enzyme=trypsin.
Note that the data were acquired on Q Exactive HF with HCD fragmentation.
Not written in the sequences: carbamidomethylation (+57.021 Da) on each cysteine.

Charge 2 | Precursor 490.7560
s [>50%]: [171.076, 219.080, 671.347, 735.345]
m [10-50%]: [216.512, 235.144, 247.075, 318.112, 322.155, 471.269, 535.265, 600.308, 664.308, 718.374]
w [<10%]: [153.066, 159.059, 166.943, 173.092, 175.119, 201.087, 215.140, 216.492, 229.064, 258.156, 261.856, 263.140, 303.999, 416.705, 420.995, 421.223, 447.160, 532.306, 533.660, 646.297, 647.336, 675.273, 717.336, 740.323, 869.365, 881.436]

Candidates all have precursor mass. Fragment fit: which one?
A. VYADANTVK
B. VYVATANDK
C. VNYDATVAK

Answer: A

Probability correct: 99%
Peak labels:
y7+	718.37
a2+	235.14
y8+	881.44
b2+	263.14
y5+	532.31
y6+	647.34